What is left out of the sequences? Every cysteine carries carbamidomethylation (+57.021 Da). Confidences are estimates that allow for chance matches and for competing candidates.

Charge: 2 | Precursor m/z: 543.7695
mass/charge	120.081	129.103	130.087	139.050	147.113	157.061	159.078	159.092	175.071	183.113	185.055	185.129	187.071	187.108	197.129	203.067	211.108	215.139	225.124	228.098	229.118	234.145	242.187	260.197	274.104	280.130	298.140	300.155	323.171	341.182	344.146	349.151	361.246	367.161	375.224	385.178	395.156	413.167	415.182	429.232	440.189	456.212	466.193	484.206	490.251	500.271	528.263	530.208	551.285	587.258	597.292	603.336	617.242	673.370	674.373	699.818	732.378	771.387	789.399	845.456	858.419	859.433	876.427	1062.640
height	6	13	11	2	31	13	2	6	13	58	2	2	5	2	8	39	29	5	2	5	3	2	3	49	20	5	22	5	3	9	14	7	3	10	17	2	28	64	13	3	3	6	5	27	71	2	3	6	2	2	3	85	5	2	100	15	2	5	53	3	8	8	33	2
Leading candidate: [Gln->pyro-Glu]-QVSDALDDIK, high, 99%
Molecular formula: C46H75N11O19; Calculated monoisotopic mass: 1085.5241 Da; Matched intensity: 86%; Backbone bonds with an ion: 8 of 9; Neutral mass: 1085.524 Da; Residues the ladder does not order: Q1-V2
Peak labels: y1-18 = 129.103, y1-17 = 130.087, y1 = 147.113, int. DA-28 = 159.078, int. SD-28 = 175.071, a2 = 183.113, int. SD-18 = 185.055, int. AL = 185.129, int. DA = 187.071, int. VS = 187.108, int. SD = 203.067, b2 = 211.108, int. LD = 229.118, y2-18 = 242.187, y2 = 260.197, int. SDA = 274.104, b3-18 = 280.130, b3 = 298.140, int. DAL = 300.155, int. LDD = 344.146, y3 = 375.224, b4-18 = 395.156, b4 = 413.167, int. DALD = 415.182, a5 = 456.212, b5-18 = 466.193, b5 = 484.206, y4 = 490.251, b6 = 597.292, y5 = 603.336, y6 = 674.373, y7-18 = 771.387, y7 = 789.399, y8-18 = 858.419, y8 = 876.427

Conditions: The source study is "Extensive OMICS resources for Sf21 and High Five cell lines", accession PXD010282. Species in the dataset: Spodoptera frugiperda and Trichoplusia ni. Conditions of this sample: strain: High Five; material: cells; extract: tryptic peptides, high pH reversed-phase prefractionated; method: MaxQuant Andromeda peak list, HCD FTMS. Protease for the digest: trypsin. Processing: isotope clusters collapsed and converted to charge 1; other peaks left as measured.